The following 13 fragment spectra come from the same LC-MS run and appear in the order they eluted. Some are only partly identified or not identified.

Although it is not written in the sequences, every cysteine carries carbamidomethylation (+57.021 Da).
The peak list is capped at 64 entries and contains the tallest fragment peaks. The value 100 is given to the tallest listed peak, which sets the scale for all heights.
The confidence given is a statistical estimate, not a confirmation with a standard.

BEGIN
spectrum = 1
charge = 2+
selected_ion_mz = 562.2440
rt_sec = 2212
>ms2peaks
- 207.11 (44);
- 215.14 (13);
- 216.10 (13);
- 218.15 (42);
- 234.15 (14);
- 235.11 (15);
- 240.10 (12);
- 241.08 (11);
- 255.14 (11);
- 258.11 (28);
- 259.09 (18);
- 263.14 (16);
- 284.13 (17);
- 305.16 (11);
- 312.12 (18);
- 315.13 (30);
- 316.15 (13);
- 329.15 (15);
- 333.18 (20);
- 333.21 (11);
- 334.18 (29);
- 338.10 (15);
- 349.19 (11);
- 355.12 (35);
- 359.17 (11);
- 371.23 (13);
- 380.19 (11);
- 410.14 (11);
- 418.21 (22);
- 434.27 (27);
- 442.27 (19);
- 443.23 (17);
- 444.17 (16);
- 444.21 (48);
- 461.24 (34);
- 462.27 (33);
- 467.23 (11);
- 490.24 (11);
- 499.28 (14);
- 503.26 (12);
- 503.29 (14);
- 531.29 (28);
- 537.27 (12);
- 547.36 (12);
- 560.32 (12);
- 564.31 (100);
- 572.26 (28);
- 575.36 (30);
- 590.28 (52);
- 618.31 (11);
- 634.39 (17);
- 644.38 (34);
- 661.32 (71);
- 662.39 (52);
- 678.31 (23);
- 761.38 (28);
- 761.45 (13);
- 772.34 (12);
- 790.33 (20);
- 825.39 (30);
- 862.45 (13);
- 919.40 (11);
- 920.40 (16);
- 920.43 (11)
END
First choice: SFFDM(+15.99)M(+15.99)VSK
Assignment confidence: 0.90
Measured neutral mass: 1122.473 Da; Order taken from the database: S1-F2, F3-M6, S8-K9
Marked peaks: 207.11 is a(2), 234.15 is y(2), 235.11 is b(2), 333.21 is y(3), 678.31 is y(6)-CH4SO

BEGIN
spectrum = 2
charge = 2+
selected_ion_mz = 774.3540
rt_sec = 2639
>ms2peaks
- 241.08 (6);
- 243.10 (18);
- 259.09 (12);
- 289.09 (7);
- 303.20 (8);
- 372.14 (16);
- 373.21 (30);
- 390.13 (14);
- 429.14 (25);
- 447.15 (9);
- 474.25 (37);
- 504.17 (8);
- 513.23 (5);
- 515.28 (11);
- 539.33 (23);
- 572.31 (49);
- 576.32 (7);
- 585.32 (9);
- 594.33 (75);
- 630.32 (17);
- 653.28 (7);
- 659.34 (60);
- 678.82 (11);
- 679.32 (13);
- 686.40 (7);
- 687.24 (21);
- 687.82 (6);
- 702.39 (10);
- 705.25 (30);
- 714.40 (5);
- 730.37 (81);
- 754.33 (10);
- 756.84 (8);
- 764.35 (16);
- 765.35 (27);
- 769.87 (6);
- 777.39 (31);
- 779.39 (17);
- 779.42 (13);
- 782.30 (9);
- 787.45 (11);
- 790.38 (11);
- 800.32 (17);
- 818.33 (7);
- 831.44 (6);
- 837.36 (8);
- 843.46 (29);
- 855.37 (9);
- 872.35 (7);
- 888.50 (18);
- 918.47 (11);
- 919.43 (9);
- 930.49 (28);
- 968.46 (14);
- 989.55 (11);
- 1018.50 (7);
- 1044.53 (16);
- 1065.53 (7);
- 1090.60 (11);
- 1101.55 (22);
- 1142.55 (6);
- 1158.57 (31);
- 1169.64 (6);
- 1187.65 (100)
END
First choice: (+42.01)-MDTGGNSLASGPDGVK
Assignment confidence: 0.99
Measured neutral mass: 1546.693 Da; Order taken from the database: P12-D13, G14-K16
Marked peaks: 289.09 is b(2), 303.20 is y(3), 390.13 is b(3), 429.14 is b(4)-H2O, 447.15 is b(4), 504.17 is b(5), 515.28 is y(5), 572.31 is y(6), 630.32 is y(14)++, 659.34 is y(7), 678.82 is y(15)-H2O++, 679.32 is y(15)-NH3++, 687.24 is b(7)-H2O, 687.82 is y(15)++, 705.25 is b(7), 730.37 is y(8), 765.35 is prec-H2O++, 800.32 is b(8)-H2O, 818.33 is b(8), 843.46 is y(9), 872.35 is b(9)-NH3, 930.49 is y(10), 1044.53 is y(11), 1101.55 is y(12), 1158.57 is y(13)

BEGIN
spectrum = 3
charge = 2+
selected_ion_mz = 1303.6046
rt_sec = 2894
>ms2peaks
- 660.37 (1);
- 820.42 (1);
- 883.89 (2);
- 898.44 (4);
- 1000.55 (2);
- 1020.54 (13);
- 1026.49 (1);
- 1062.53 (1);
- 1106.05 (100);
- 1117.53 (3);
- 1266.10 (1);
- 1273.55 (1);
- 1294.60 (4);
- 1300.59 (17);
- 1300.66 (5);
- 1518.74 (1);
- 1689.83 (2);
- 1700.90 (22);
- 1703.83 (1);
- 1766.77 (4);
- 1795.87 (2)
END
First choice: FTSSMAFGSATGQTEQDLSSANQLK
Assignment confidence: 0.60
Could also be: something unlisted (prob. 0.40)
Measured neutral mass: 2605.195 Da
Marked peaks: 660.37 is y(6), 1273.55 is b(13), 1294.60 is prec-H2O++, 1518.74 is y(14)

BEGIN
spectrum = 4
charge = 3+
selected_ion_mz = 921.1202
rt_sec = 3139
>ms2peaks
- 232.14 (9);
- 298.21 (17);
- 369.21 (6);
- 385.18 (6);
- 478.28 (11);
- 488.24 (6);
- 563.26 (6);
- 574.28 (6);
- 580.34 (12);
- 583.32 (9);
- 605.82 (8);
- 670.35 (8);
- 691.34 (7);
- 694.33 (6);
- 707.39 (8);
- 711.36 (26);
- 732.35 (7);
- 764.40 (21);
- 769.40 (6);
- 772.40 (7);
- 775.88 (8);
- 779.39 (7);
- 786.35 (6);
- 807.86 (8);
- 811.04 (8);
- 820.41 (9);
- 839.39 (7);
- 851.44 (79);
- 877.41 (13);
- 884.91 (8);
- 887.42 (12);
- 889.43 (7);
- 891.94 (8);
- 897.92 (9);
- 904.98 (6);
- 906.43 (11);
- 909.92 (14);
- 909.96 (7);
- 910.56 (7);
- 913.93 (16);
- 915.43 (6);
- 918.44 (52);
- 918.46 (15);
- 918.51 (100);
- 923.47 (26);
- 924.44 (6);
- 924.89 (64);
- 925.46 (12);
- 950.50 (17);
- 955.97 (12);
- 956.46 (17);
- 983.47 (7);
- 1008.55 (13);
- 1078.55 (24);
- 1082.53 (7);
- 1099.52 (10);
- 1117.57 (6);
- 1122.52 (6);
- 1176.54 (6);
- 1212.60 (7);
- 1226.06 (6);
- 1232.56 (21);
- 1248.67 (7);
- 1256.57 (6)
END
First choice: IALPGQSNNINNQGMMQVSGTQFVGR
Assignment confidence: 0.90
Measured neutral mass: 2760.339 Da; Order taken from the database: I1-L3, P4-Q6, S7-I10, N11-M16, T21-Q22, F23-V24, G25-R26
Marked peaks: 232.14 is y(2), 298.21 is b(3), 478.28 is y(4), 580.34 is b(6), 707.39 is y(6), 764.40 is y(7), 851.44 is y(8), 877.41 is y(16)++, 915.43 is prec-NH3+++, 950.50 is y(9), 1008.55 is b(10), 1078.55 is y(10), 1232.56 is y(23)++

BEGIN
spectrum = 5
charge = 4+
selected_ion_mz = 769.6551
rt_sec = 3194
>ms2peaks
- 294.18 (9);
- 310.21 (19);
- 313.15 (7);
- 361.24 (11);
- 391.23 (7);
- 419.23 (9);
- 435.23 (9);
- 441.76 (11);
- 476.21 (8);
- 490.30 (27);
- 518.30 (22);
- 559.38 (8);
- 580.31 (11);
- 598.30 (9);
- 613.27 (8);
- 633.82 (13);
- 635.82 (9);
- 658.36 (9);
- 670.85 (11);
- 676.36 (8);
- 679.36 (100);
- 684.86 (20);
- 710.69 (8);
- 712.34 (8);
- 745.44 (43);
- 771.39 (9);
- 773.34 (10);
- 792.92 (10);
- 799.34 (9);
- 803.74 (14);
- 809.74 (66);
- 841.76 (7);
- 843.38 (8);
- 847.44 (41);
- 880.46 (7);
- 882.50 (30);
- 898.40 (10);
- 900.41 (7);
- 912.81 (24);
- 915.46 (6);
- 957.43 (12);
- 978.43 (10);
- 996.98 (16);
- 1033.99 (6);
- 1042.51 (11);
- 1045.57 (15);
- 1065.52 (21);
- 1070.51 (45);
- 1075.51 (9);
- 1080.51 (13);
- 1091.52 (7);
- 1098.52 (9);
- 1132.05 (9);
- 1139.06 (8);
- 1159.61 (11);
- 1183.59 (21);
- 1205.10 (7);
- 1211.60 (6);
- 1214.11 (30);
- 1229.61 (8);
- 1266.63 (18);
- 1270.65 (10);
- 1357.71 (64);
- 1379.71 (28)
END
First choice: EPIPVLPTVHYNMGGIPTNYHGEVVTIK
Assignment confidence: 0.99
Protein: Succinate dehydrogenase [ubiquinone] flavoprotein subunit 1, mitochondrial (SDH1-1, O82663); Measured neutral mass: 3074.591 Da; Order taken from the database: E1-I3, P7-V9, H10-Y11, N12-M13, G14-I16, P17-T18, G22-E23, T26-K28
Marked peaks: 310.21 is internal IPV, 313.15 is internal PTN, 361.24 is y(3), 419.23 is b(4)-H2O, 435.23 is internal PTVH, 441.76 is y(8)++, 476.21 is internal PTNY, 518.30 is b(5)-H2O, 559.38 is y(5), 580.31 is y(10)++, 598.30 is internal PTVHY, 613.27 is internal PTNYH, 670.85 is y(12)-NH3++, 679.36 is y(12)++, 684.86 is y(25)++++, 710.69 is y(19)+++, 712.34 is internal PTVHYN, 745.44 is y(7), 792.92 is y(15)++, 809.74 is y(22)+++, 847.44 is y(23)+++, 880.46 is y(24)+++, 882.50 is y(8), 912.81 is y(25)+++, 915.46 is y(17)++, 1045.57 is y(9), 1065.52 is y(19)++, 1159.61 is y(10), 1205.10 is y(22)-H2O++, 1214.11 is y(22)++, 1270.65 is y(23)++, 1357.71 is y(12)

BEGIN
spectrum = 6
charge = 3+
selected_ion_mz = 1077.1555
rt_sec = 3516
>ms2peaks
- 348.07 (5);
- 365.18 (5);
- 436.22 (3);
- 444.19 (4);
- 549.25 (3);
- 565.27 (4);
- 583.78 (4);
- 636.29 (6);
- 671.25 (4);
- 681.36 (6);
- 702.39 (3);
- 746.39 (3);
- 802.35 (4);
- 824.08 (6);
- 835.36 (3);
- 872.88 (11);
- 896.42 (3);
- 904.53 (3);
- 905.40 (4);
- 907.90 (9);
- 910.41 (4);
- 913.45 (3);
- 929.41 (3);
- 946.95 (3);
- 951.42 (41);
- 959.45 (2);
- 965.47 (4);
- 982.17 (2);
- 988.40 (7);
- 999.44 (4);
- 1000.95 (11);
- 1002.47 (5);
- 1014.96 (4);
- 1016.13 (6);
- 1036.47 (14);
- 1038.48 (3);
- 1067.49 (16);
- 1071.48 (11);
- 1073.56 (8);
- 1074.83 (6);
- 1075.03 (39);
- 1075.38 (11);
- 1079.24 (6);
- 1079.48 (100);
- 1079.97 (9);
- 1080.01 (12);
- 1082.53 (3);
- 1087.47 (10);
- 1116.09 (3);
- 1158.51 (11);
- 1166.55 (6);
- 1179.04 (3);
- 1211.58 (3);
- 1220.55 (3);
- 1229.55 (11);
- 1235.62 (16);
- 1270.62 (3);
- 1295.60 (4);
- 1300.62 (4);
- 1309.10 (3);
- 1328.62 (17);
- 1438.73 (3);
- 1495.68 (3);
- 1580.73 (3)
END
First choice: EVEDSELADVAAVSAGNNYEVGNM(+15.99)IAEAM(+15.99)AK
Assignment confidence: 0.99
Measured neutral mass: 3228.445 Da; Order taken from the database: E1-L7, A15-Y19, G22-N23, M24-A26, M29-K31
Marked peaks: 365.18 is y(3), 436.22 is y(4), 565.27 is y(5), 583.78 is y(11)++, 671.25 is b(6)-H2O, 802.35 is b(7), 835.36 is y(15)-NH3++, 896.42 is y(8), 907.90 is y(17)++, 951.42 is y(18)++, 988.40 is b(9), 1000.95 is y(19)++, 1036.47 is y(20)++, 1067.49 is y(10), 1071.48 is prec-NH3+++, 1087.47 is b(10), 1158.51 is b(11), 1166.55 is y(11), 1179.04 is y(23)++, 1229.55 is b(12), 1295.60 is y(12), 1300.62 is a(13), 1328.62 is b(13)

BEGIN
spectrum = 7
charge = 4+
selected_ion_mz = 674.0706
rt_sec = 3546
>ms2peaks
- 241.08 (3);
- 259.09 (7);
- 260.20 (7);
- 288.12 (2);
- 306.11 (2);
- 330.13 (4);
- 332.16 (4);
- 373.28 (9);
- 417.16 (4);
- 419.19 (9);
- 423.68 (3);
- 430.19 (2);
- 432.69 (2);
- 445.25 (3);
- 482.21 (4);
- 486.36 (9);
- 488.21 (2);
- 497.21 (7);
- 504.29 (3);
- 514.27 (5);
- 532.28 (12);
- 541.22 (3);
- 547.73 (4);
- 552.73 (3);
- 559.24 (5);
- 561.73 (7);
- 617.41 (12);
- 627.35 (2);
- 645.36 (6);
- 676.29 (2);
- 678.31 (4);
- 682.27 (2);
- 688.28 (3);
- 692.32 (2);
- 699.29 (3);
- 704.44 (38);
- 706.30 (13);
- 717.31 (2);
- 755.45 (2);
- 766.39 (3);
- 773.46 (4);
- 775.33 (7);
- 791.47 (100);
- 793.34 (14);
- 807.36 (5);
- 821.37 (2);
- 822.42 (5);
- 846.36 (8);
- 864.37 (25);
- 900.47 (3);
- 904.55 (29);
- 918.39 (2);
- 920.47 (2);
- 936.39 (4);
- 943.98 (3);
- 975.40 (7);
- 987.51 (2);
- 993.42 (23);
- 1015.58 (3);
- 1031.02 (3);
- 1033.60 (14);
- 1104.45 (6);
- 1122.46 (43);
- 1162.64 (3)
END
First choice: DVDTSDSSSGVIWRPNFEEFIHR
Assignment confidence: 0.90
Measured neutral mass: 2692.253 Da; Order taken from the database: D1-D3, T4-D6, G10-V11, I12-R23
Marked peaks: 330.13 is b(3), 822.42 is y(12)++, 900.47 is y(14)++, 943.98 is y(15)++, 987.51 is y(16)++, 1031.02 is y(17)++

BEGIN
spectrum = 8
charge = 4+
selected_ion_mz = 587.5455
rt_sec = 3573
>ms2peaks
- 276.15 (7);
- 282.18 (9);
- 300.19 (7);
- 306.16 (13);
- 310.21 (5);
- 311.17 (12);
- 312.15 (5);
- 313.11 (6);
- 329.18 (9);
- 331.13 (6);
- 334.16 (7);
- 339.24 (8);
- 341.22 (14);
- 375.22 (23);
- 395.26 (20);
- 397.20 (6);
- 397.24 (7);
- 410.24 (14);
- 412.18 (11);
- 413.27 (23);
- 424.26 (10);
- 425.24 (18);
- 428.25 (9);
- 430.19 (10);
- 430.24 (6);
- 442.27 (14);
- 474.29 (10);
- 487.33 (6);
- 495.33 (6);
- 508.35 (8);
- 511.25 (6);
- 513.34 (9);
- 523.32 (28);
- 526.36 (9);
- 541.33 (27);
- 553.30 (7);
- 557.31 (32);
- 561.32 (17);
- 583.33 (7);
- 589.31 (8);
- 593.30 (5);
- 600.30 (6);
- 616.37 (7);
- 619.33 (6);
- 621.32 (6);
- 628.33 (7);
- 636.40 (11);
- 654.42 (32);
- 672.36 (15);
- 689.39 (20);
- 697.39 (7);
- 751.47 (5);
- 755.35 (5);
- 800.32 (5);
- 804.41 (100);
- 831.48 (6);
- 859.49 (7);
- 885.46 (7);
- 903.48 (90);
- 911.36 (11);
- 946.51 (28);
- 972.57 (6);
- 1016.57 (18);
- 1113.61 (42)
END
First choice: FWELDGDHDFLIDKENLIK
Assignment confidence: 0.90
Measured neutral mass: 2346.153 Da; Order taken from the database: F1-W2, E3-L11, D13-K14, N16-K19
Marked peaks: 306.16 is a(2), 334.16 is b(2), 430.24 is y(7)++, 487.33 is y(4), 616.37 is y(5), 859.49 is y(7), 972.57 is y(8)

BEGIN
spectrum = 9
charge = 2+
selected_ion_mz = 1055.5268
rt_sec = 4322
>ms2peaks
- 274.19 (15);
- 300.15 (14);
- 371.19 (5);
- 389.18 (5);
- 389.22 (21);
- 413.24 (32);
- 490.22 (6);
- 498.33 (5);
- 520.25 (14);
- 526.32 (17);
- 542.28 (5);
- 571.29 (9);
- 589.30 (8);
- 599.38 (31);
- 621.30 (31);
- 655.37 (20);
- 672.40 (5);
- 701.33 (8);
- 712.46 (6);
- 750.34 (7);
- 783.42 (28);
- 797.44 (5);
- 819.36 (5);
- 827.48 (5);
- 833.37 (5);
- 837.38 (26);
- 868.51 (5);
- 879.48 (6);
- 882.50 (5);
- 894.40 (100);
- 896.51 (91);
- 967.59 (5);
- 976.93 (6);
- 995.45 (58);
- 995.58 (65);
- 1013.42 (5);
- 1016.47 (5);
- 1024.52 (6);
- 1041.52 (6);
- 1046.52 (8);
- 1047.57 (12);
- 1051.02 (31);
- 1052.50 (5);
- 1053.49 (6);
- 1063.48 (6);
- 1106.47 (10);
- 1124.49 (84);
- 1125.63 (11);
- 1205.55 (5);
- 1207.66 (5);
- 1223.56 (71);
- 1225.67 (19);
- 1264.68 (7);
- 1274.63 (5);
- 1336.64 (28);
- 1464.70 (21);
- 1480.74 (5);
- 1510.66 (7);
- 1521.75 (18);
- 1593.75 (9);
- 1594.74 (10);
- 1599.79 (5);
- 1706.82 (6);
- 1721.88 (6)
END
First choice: M(+15.99)LQTVDDMLGYDIPELLK
Assignment confidence: 0.90
Measured neutral mass: 2109.039 Da; Order taken from the database: M1-Q3, M8-L9, G10-Y11, P14-K18
Marked peaks: 389.18 is b(3), 490.22 is b(4), 571.29 is b(5)-H2O, 589.30 is b(5), 599.38 is y(5), 712.46 is y(6), 819.36 is b(7), 827.48 is y(7), 1046.52 is prec-H2O++, 1047.57 is y(9), 1063.48 is b(9), 1521.75 is y(13), 1721.88 is y(15)

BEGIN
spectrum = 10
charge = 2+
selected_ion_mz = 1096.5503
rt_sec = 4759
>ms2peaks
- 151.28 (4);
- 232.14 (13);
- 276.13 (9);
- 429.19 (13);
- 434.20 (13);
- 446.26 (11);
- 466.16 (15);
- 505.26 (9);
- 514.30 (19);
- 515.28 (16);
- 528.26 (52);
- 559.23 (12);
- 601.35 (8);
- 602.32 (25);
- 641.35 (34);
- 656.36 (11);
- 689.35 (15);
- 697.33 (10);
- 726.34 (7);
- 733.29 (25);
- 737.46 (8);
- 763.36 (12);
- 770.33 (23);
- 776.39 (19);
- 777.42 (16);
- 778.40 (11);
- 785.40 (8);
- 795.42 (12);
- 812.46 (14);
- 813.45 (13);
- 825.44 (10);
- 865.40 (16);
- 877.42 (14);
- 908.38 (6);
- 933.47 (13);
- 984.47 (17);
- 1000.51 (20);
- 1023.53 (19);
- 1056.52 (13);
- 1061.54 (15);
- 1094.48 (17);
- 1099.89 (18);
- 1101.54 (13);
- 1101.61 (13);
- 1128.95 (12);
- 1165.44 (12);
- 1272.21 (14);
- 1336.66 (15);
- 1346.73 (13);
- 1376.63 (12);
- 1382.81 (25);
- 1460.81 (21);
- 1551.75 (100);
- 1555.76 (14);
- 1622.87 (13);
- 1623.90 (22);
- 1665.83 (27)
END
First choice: DLVAEIPSSALHILYFQM(+15.99)E
Assignment confidence: 0.90
Measured neutral mass: 2191.086 Da; Order taken from the database: D1-E5, P7-S8, S9-I13, F16-E19
Marked peaks: 528.26 is b(5), 641.35 is b(6), 733.29 is y(5), 776.39 is y(13)++, 825.44 is b(8), 1346.73 is b(13), 1551.75 is y(13), 1622.87 is b(15)

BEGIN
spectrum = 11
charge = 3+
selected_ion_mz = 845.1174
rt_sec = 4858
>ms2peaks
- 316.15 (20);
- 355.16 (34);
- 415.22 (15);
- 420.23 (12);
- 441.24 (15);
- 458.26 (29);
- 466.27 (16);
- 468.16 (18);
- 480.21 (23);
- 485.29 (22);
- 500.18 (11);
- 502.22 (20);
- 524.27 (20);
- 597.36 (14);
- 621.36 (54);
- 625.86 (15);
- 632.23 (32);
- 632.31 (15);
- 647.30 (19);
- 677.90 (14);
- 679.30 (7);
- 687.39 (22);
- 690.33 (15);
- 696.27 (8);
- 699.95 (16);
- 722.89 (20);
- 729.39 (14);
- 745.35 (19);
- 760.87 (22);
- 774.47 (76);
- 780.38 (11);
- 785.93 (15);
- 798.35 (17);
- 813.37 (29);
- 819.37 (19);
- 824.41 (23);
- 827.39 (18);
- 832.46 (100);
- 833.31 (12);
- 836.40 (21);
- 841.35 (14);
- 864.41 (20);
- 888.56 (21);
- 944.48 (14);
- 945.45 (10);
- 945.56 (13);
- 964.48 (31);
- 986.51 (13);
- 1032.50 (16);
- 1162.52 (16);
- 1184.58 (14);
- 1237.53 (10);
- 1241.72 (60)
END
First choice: SLDVSFNSISELPEQIGSAISLVK
Assignment confidence: 0.90
Measured neutral mass: 2532.330 Da; Order taken from the database: S1-D3, S5-I9, S10-E11, P13-I16, G17-K24
Marked peaks: 316.15 is b(3), 355.16 is internal PEQ, 415.22 is b(4), 621.36 is y(12)++, 677.90 is y(13)++, 745.35 is b(7)-H2O, 774.47 is y(8), 785.93 is y(15)++, 1032.50 is b(10)-H2O, 1162.52 is b(11)-NH3, 1241.72 is y(12)

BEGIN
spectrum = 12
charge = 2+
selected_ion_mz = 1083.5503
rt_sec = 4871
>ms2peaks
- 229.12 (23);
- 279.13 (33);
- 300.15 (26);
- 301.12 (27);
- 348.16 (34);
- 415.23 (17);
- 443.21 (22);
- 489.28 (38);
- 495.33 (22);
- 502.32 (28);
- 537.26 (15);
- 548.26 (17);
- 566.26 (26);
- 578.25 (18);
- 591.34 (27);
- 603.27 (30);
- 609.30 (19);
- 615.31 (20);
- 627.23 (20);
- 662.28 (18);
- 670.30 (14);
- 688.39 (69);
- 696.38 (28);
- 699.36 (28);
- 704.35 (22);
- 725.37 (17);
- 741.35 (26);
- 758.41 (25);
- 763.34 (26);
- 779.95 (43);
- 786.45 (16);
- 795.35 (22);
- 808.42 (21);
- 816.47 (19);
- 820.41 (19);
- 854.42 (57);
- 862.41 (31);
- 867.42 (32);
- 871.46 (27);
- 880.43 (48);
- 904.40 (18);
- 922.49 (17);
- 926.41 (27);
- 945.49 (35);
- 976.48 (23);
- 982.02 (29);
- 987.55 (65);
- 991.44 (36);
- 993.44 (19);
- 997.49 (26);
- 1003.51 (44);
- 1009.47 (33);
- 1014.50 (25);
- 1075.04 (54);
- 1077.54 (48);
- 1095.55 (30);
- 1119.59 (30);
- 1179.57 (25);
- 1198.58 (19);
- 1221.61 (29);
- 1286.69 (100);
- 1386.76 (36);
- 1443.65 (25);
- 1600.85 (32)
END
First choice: TM(+15.99)VFANTVEAVEAVADILEK
Assignment confidence: 0.90
Measured neutral mass: 2165.086 Da; Order taken from the database: T1-V3, F4-A5, N6-V8, A10-V11, E12-V14, A15-D16, I17-K20
Marked peaks: 348.16 is b(3), 502.32 is y(4), 548.26 is b(5)-H2O, 566.26 is b(5), 688.39 is y(6), 763.34 is b(7)-H2O, 862.41 is b(8)-H2O, 880.43 is b(8), 987.55 is y(9), 991.44 is b(9)-H2O, 1009.47 is b(9), 1075.04 is prec-NH3++, 1179.57 is b(11), 1286.69 is y(12), 1600.85 is y(15)

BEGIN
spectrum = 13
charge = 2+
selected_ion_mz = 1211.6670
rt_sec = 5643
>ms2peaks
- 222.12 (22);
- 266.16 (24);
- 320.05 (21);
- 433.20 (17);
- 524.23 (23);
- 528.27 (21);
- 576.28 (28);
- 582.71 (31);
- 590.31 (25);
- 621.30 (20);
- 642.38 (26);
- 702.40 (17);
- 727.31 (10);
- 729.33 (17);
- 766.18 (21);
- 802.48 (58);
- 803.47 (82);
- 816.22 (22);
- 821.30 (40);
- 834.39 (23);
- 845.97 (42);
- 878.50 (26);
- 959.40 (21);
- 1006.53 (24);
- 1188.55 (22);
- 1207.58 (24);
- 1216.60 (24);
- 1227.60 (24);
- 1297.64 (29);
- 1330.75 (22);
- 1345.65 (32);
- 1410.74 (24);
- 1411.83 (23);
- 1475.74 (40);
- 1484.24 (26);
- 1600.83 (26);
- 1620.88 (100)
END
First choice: LAIIEYVPLLASQLGIGFFDDK
Assignment confidence: 0.90
Protein: Serine/threonine-protein phosphatase 2A 65 kDa regulatory subunit A alpha isoform (PP2AA1, Q38845); Measured neutral mass: 2421.319 Da; Order taken from the database: L1-I4, E5-V7, P8-L9, A11-Q13, L14-F18, F19-K22
Marked peaks: 524.23 is y(4), 802.48 is b(7), 1006.53 is y(18)++, 1297.64 is y(12), 1410.74 is y(13), 1411.83 is b(13), 1620.88 is y(15)

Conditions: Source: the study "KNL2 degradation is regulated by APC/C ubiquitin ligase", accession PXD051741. Species: Arabidopsis thaliana. Experimental condition: extract: IgG bead affinity purification, in-gel tryptic digest. Proteins were subjected to digestion with trypsin. The mass spectrometer used for acquisition was maXis.